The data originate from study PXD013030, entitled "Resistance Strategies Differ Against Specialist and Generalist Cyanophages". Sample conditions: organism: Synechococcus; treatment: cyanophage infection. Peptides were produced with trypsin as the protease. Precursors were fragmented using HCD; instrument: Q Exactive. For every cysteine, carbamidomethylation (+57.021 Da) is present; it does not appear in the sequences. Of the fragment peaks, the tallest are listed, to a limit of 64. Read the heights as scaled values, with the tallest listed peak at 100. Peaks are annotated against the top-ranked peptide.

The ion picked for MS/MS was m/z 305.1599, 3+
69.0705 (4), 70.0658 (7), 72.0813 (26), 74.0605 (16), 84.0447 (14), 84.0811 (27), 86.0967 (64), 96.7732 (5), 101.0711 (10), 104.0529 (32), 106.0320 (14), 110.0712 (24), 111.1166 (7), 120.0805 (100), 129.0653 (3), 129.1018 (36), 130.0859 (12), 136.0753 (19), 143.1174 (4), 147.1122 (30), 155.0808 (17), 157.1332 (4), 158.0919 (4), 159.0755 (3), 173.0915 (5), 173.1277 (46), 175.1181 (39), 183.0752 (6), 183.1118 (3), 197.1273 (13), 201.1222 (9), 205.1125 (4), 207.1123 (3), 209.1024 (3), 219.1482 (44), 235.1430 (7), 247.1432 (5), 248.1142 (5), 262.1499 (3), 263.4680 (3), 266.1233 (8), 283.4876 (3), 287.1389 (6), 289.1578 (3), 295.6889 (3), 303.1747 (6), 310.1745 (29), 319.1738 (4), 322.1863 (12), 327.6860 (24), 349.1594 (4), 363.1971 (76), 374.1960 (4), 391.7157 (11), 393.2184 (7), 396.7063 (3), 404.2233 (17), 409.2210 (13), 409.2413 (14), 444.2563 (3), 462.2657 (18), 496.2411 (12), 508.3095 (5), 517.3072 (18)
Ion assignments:
74.0605 Imm-T
84.0447 Imm-Q-NH3
86.0967 Imm-L/I
101.0711 Imm-Q
104.0529 Imm-M
110.0712 Imm-H
158.0919 y1-NH3
175.1181 y1
266.1233 GAH internal
303.1747 y2
319.1738 y5-NH3++
322.1863 AHL internal
327.6860 y5++
391.7157 y7++
404.2233 y3
517.3072 y4
Proposed peptide: MGAHLTQR, probability 0.99
PTMs: none; Theoretical neutral mass: 912.4600 Da; Backbone bonds with an ion: 6 of 7; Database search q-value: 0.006; Precursor neutral mass: 912.458 Da; Order not fixed by the main ion series: G2-A3